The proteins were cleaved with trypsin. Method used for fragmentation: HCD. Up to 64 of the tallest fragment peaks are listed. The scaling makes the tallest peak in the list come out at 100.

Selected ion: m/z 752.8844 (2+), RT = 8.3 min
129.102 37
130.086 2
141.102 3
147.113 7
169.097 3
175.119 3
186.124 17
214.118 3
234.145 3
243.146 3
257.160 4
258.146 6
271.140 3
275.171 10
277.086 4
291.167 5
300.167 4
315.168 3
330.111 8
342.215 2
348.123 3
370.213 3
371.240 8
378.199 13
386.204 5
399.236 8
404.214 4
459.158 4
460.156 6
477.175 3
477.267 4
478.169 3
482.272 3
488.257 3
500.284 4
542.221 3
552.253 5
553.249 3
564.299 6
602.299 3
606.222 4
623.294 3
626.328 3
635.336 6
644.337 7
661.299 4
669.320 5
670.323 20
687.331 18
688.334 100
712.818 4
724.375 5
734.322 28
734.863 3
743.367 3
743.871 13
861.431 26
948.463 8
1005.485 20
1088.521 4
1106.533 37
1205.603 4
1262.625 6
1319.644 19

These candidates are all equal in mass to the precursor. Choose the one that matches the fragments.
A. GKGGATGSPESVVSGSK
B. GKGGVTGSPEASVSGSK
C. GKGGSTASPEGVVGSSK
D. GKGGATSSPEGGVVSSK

The answer is B, GKGGVTGSPEASVSGSK. The number of matched b and y ions is 13 for A, 21 for B, 13 for C and 10 for D.

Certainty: 0.99
Ion assignments:
mz,ion
129.102,y1-H2O
1106.533,y12
861.431,y9
1005.485,y11
1319.644,y15
186.124,b2
378.199,y4
948.463,y10
399.236,b5
371.240,a5
644.337,b8
147.113,y1
635.336,y7
564.299,y6
1262.625,y14
258.146,internal GVT
724.375,y16^2
291.167,y3
500.284,b6
477.267,y5
300.167,b4
1205.603,y13
1088.521,y12-H2O
234.145,y2
169.097,b2-NH3
243.146,b3
214.118,internal GGV
315.168,internal GGVT
626.328,b8-H2O
482.272,b6-H2O
342.215,internal KGGV
130.086,y1-NH3